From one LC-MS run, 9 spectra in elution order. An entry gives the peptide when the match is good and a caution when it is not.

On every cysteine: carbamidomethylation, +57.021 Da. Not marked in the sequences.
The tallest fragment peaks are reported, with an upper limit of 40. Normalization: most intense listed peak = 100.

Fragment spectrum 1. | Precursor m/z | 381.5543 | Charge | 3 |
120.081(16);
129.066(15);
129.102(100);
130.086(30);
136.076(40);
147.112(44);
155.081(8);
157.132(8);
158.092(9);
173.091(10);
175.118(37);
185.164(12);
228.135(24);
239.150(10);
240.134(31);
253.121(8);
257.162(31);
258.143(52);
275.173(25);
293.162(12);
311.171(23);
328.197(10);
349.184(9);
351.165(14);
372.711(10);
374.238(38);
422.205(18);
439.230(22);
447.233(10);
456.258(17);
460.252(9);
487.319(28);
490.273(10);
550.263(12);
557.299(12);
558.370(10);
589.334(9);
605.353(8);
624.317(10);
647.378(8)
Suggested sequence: EKAQQALVQK (high, 99%)
Modifications: none
Elemental formula: C49H87N15O16
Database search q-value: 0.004
Protein: ATP synthase peripheral stalk subunit b, mitochondrial (Atp5pb, P19511)
Taxon: Rattus norvegicus
Measured neutral mass: 1141.641 Da
Peak labels: y1-H2O = 129.10 | y1-NH3 = 130.09 | y1 = 147.11 | b2-H2O = 240.13 | y2-H2O = 257.16 | b2 = 258.14 | y2 = 275.17 | b3-H2O = 311.17 | KAQ internal = 328.20 | y3 = 374.24 | b4-H2O = 439.23 | KAQQ internal = 456.26 | y4 = 487.32 | b9-NH3++ = 490.27 | y5 = 558.37

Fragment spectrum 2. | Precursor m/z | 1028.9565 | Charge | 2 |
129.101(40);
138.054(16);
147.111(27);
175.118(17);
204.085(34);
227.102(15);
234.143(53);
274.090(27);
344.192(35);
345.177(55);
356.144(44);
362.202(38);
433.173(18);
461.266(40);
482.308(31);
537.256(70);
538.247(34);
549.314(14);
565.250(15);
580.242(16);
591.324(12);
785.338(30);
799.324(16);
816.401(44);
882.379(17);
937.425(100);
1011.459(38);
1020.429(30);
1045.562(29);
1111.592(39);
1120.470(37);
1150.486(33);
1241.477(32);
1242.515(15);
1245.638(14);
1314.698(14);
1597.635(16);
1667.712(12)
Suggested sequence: HRQDWVDSGCPEEVQSK (high, 99%)
Modifications: only the fixed ones
Elemental formula: C85H129N27O31S
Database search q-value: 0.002
Protein: Plexin domain containing 2 (Plxdc2, A0ABK0LUU7)
Taxon: Rattus norvegicus
Measured neutral mass: 2055.898 Da
Peak labels: y1-H2O = 129.10 | y1 = 147.11 | PE internal = 227.10 | y2 = 234.14 | y3-H2O = 344.19 | y3-NH3 = 345.18 | PEE internal = 356.14 | y3 = 362.20 | y4 = 461.27 | b4 = 537.26 | y7 = 816.40 | y15++ = 882.38 | b7 = 937.43 | precursor-NH3++ = 1020.43 | y10 = 1120.47

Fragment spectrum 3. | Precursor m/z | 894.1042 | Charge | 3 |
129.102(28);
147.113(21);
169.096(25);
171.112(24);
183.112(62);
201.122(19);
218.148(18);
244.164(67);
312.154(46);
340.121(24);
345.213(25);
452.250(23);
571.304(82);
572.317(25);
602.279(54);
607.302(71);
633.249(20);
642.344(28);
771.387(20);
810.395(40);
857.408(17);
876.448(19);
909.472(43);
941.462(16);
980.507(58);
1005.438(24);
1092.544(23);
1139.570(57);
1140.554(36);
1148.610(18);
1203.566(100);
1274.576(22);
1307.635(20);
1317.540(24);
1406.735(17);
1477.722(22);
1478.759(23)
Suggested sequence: VTEPAPPEKAESAVAPTSM(+15.99)EAPETPK (fairly high, 90%)
Modifications: oxidation on M19
Elemental formula: C115H186N28O43S
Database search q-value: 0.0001
Protein: Myosin-binding protein C, cardiac-type (Mybpc3, P56741)
Taxon: Rattus norvegicus
Measured neutral mass: 2679.291 Da
Peak labels: y1-H2O = 129.10 | y1 = 147.11 | PA internal = 169.10 | AV internal = 171.11 | b2-H2O = 183.11 | b2 = 201.12 | y2 = 244.16 | b3-H2O = 312.15 | y3 = 345.21 | PPEK internal = 452.25 | y5 = 571.30 | y11++ = 602.28 | PTSM(+15.99)EA internal = 633.25 | y6 = 642.34 | y7 = 771.39 | y17-H2O++ = 857.41 | y9 = 1005.44 | y11 = 1203.57 | y12 = 1274.58 | b13 = 1307.64 | b14 = 1406.74

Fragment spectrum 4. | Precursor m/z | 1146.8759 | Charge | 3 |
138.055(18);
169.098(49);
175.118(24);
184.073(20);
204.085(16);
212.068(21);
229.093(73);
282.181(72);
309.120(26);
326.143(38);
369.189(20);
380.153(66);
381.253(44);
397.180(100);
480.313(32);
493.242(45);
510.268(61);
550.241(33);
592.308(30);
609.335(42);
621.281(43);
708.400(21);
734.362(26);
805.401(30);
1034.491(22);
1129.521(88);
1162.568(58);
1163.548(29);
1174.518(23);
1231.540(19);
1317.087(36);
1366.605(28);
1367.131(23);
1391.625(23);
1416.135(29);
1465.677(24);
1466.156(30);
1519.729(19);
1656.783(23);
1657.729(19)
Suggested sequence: NNPAIVVVGNNGQINYDHQNDGATQALASCQR (fairly high, 90%)
Modifications: only the fixed ones
Elemental formula: C141H224N48O51S
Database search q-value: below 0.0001
Protein: Protein ERGIC-53 (Lman1, Q62902)
Taxon: Rattus norvegicus
Measured neutral mass: 3437.606 Da
Peak labels: PA internal = 169.10 | y1 = 175.12 | b2-NH3 = 212.07 | b2 = 229.09 | PAI internal = 282.18 | b3-NH3 = 309.12 | b3 = 326.14 | a4 = 369.19 | b4-NH3 = 380.15 | PAIV internal = 381.25 | b4 = 397.18 | b5-NH3 = 493.24 | b5 = 510.27 | y4 = 550.24 | b6-NH3 = 592.31 | b6 = 609.34 | y5 = 621.28 | b7 = 708.40 | y6 = 734.36 | y7 = 805.40 | y9 = 1034.49 | y11 = 1162.57 | y13 = 1391.63 | y15 = 1656.78

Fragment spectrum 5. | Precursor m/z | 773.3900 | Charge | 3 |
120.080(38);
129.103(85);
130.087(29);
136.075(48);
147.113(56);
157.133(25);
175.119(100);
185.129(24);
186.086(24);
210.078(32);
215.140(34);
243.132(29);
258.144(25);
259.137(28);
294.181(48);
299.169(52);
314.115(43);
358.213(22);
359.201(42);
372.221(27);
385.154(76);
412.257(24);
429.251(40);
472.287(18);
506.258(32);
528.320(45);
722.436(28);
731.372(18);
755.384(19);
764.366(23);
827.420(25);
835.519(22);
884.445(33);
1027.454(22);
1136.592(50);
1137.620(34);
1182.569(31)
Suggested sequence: GLRPALGGLEGDPSNGPEELPSR (fairly high, 90%)
Modifications: none
Elemental formula: C98H160N30O35
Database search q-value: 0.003
Protein: Raftlin lipid raft linker 1 (Rftn1, A0ABK0M184)
Taxon: Rattus norvegicus
Measured neutral mass: 2317.148 Da
Peak labels: y1 = 175.12 | ALGG internal = 299.17 | y3 = 359.20 | y4 = 472.29 | b8 = 722.44 | y7 = 827.42 | b9 = 835.52 | y8 = 884.45 | b12 = 1136.59 | y11 = 1182.57

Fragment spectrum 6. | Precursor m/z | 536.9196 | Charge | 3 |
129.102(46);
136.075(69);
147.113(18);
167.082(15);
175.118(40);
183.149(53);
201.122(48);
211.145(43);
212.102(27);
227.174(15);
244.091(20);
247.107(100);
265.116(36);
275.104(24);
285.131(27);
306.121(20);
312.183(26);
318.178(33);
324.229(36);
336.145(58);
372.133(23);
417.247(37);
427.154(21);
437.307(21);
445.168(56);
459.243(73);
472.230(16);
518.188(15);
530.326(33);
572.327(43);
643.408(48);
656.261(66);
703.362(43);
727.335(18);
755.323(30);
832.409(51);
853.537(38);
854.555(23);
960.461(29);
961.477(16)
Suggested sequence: EYQDIQEMIFHR (high, 99%)
Modifications: none
Elemental formula: C71H105N19O22S
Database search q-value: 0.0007
Measured neutral mass: 1607.737 Da
Peak labels: Imm-Y = 136.08 | y1 = 175.12 | a2 = 265.12 | b2-H2O = 275.10 | y3 = 459.24 | b4-H2O = 518.19 | y4 = 572.33 | y5 = 703.36 | y6 = 832.41 | y7 = 960.46

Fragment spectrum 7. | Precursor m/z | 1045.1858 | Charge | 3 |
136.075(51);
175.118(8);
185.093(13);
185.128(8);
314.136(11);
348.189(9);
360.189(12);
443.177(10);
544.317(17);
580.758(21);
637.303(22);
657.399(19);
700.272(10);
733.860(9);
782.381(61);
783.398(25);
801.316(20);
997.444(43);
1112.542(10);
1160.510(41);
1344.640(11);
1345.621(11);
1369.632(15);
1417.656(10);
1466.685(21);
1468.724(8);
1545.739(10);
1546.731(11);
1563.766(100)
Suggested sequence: SPEEGAETPVYLALLPPGAEGPHGQFVQDK (medium, 80%); or PSEEGAETPVYLALLPPGAEGPHGQFVQDK (very low, 5%)
These differ by one swap of neighbours.
Measured neutral mass: 3132.536 Da
Peak labels (first sequence): Imm-Y = 136.08 | b2 = 185.09 | LA internal = 185.13 | b3 = 314.14 | YLA internal = 348.19 | PVY internal = 360.19 | b4 = 443.18 | PVYLAL internal = 657.40 | b7 = 700.27 | y14++ = 733.86 | y15++ = 782.38 | b8 = 801.32 | b10 = 997.44 | y10 = 1112.54 | b11 = 1160.51 | b13 = 1344.64 | y13 = 1369.63 | y14 = 1466.69 | y15-H2O = 1545.74 | y15-NH3 = 1546.73 | y15 = 1563.77

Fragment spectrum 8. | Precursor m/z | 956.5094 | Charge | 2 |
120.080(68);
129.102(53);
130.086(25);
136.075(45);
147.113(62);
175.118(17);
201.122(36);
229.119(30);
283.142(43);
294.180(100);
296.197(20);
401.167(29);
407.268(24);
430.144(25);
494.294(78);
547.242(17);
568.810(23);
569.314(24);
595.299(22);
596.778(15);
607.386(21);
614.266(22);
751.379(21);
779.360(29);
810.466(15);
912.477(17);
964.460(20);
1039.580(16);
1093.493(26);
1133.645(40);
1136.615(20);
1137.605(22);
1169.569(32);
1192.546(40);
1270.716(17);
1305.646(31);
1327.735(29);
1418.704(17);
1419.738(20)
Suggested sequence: VEGDLAGHGQEVLISLFK (high, 99%)
Modifications: none
Elemental formula: C86H138N22O27
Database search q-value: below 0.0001
Protein: Myoglobin (Mb, Q9QZ76)
Taxon: Rattus norvegicus
Measured neutral mass: 1911.004 Da
Peak labels: Imm-F = 120.08 | y1-H2O = 129.10 | y1-NH3 = 130.09 | y1 = 147.11 | a2 = 201.12 | b2 = 229.12 | y2 = 294.18 | b4 = 401.17 | y3 = 407.27 | y4 = 494.29 | b11++ = 547.24 | b12++ = 596.78 | y5 = 607.39 | b8 = 779.36 | b10 = 964.46 | b11 = 1093.49 | y10 = 1133.65 | b12 = 1192.55 | y11 = 1270.72 | b13 = 1305.65 | y12 = 1327.74 | b14 = 1418.70

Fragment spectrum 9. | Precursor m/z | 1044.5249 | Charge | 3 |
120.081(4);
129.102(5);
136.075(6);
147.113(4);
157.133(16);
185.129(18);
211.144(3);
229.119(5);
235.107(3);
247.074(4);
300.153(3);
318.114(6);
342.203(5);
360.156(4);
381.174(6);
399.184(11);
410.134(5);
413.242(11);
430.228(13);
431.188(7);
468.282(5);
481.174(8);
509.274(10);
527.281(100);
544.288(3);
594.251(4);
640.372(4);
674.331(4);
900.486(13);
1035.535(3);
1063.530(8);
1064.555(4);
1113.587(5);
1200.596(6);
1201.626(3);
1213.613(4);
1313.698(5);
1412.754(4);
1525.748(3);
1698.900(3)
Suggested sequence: ALIDMYAEGVADLDEIVLHYPYIPPGEK (fairly high, 90%)
Modifications: none
Elemental formula: C145H219N31O44S
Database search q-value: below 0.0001
Protein: Glutathione S-transferase alpha-3 (Gsta3, P04904)
Taxon: Rattus norvegicus
Measured neutral mass: 3130.553 Da
Peak labels: y1-H2O = 129.10 | Imm-Y = 136.08 | y1 = 147.11 | a2 = 157.13 | b2 = 185.13 | IP internal = 211.14 | ID internal = 229.12 | YA internal = 235.11 | DM internal = 247.07 | LID internal = 342.20 | b4 = 413.24 | y4 = 430.23 | DMYA internal = 481.17 | y5-H2O = 509.27 | y5 = 527.28 | b5 = 544.29 | y6 = 640.37 | y8 = 900.49 | b10 = 1063.53 | y10 = 1200.60 | y11 = 1313.70 | y12 = 1412.75

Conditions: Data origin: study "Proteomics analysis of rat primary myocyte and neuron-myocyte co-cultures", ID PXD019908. Origin (species): Rattus norvegicus. The protease used was trypsin. For these measurements the instrument was Q Exactive.